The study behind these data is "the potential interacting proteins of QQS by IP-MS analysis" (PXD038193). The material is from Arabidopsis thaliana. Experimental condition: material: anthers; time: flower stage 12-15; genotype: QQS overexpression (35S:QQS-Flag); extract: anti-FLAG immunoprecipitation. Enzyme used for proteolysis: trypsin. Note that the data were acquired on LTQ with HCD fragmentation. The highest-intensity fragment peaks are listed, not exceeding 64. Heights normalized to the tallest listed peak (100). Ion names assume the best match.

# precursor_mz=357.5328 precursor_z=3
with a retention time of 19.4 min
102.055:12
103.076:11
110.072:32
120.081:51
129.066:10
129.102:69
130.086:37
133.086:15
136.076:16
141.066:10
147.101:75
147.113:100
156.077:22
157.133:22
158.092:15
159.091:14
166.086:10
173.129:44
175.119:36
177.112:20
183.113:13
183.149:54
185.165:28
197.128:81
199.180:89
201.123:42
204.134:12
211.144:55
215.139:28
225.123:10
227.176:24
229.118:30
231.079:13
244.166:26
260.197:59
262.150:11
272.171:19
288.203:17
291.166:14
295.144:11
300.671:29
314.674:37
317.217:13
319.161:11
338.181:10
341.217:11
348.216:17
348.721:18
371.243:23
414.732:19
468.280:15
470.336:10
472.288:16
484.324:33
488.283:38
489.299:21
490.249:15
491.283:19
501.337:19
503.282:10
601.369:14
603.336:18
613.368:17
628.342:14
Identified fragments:
147.113,y1 +K
291.166,y3 +GS
491.283,y5 +SI
628.342,y6 +H
314.674,y6(2+)
414.732,y8(2+) +SL
129.102,y1-H2O
130.086,y1-NH3
225.123,b2-H2O
102.055,a1
215.139,a2
110.072,H immonium
Top candidate: ELSLHSIGSK - 0.99
Precursor mass error: -0.2 ppm; Matched intensity: 23%; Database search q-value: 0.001; Measured neutral mass: 1069.577 Da